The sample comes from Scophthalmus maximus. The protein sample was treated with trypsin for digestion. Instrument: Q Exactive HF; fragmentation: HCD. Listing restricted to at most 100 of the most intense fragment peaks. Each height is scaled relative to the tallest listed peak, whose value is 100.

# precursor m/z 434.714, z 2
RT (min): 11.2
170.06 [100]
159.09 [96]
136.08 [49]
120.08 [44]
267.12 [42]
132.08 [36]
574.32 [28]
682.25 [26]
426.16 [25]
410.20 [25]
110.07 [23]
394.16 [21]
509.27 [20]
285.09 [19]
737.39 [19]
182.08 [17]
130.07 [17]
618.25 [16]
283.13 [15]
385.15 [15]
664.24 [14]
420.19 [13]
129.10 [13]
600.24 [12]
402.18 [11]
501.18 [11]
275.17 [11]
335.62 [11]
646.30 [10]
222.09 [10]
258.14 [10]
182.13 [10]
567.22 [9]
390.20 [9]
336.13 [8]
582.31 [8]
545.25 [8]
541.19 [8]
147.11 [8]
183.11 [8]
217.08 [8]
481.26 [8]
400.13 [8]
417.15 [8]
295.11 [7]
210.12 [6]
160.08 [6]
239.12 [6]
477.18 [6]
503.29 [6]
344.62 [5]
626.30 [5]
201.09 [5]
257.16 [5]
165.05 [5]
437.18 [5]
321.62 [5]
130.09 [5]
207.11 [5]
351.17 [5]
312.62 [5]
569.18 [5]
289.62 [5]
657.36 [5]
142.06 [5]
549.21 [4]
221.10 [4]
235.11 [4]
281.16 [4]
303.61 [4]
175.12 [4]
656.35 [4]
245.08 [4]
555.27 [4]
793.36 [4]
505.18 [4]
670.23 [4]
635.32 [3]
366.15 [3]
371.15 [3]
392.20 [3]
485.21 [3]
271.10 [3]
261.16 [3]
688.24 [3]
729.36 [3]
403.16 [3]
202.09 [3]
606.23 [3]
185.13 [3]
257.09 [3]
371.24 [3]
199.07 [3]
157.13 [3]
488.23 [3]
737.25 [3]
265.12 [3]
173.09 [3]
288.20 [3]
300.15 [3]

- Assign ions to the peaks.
  147.11 y1 +K; 275.17 y2 +Q; 390.20 y3 +D; 574.32 y5 +AI; 737.39 y6 +Y; 295.11 b2 +MY; 366.15 b3 +A; 129.10 y1-H2O; 130.09 y1-NH3; 257.16 y2-H2O; 258.14 y2-NH3; 267.12 a2; 136.08 Imm-Y

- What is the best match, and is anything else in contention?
  1. MYAIDQK (very strong, 99%)

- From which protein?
  Mitochondrial carrier-like 2 (F2P81_005012, A0A6A4TEP1), residues 283 to 289 (other genes whose proteins hold it: 2).

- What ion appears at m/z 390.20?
  The m/z 390.20 peak is y3, meaning the last 3 residues (DQK), charge 1+.